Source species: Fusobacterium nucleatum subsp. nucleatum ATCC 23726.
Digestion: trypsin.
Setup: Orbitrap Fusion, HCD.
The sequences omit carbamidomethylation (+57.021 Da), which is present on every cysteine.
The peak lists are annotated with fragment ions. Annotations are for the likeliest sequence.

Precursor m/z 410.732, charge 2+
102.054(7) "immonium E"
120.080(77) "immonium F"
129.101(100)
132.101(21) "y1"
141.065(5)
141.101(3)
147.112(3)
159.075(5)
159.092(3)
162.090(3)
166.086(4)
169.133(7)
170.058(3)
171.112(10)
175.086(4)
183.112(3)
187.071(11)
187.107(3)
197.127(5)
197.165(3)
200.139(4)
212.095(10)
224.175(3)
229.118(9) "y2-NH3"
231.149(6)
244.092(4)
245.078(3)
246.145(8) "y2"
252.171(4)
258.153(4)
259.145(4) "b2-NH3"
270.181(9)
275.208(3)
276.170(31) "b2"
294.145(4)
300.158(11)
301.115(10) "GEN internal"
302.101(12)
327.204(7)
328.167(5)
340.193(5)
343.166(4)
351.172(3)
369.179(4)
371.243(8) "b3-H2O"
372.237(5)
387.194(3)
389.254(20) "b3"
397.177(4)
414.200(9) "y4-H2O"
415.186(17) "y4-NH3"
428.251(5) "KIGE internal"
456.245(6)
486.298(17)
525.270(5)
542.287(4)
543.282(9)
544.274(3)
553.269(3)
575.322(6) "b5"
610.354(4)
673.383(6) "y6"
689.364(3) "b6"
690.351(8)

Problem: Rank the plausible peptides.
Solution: FKIGENI
Confidence: 0.95

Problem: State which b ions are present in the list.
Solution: b2, b3, b5 and b6.